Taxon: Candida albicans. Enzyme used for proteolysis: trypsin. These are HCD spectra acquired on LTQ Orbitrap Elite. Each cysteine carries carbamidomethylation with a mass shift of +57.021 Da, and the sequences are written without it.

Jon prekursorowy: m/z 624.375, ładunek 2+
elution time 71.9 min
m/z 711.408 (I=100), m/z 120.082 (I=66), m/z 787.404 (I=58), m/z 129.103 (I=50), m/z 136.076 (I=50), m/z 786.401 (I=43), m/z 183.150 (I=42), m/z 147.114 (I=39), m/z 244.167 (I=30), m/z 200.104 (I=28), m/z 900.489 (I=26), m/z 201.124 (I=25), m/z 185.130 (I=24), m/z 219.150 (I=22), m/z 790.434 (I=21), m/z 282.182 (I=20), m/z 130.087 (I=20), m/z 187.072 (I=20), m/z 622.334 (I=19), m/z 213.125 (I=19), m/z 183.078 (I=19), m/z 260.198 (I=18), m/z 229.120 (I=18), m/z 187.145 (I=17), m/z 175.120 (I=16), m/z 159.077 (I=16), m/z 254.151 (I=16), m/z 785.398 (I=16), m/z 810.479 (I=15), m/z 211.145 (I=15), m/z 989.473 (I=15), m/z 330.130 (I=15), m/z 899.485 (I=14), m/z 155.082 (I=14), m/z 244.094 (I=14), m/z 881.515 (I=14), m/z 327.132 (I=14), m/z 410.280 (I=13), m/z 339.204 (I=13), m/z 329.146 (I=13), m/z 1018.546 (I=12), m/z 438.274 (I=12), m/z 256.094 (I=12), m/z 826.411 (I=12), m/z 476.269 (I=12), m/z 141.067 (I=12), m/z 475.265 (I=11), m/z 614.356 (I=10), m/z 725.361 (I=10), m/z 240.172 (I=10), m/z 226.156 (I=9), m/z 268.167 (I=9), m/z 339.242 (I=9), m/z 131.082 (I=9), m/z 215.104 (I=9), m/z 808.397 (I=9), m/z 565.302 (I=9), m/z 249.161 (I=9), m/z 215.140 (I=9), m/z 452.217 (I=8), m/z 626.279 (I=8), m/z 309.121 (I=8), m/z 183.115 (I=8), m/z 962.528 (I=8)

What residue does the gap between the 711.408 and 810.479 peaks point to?
Gap 99.071: valine (V), residue mass 99.068.

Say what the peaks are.
* 147.114 = y1
* 260.198 = y2
* 614.356 = y6
* 711.408 = y7
* 810.479 = y8
* 881.515 = y9
* 254.151 = b3
* 438.274 = b5
* 130.087 = y1-NH3
* 129.103 = a2
* 226.156 = a3
* 410.280 = a5
* 268.167 = internal GPI
* 282.182 = internal PIA
* 339.204 = internal GPIA
* 452.217 = internal PPGEA
* 565.302 = internal PPGEAI

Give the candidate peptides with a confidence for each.
#1 VGPIAVPPGEAIK, probability 99%

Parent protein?
Increased recombination centers protein 22-1 (IRC22-1, Q59YF4), residues 97 to 109 (shared; other genes: 1).